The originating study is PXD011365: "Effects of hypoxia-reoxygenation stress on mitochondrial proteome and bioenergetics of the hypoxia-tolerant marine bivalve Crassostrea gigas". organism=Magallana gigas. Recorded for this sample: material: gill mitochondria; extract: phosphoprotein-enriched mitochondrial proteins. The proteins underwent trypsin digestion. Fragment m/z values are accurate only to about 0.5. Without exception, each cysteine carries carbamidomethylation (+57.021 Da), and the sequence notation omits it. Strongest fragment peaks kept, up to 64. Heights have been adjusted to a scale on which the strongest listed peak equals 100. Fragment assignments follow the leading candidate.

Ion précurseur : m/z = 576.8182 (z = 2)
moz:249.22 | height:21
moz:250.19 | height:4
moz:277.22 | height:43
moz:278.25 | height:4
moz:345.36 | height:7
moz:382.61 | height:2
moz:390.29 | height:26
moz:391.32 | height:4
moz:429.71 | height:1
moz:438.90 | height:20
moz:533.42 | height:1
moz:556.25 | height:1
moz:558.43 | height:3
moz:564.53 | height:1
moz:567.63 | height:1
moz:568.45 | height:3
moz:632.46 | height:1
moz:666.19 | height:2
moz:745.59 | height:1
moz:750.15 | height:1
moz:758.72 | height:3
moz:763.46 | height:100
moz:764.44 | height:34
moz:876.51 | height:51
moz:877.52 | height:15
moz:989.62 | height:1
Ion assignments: a2+ at 249.22; b2+ at 277.22; b3+ at 390.29; y8++ at 438.90; y7+ at 763.46; y7+ isotope at 764.44; y8+ at 876.51; y8+ isotope at 877.52
Match: YLLPSGLFDK
Estimated probability: 90%
Formula: C56H85N11O15
Theoretical neutral mass: 1151.6227 Da
Intensity explained: 88%
Backbone bonds with an ion: 2 of 9
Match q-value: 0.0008
Measured neutral mass: 1151.622 Da
Order not fixed by the main ion series: Y1-L2, P4-K10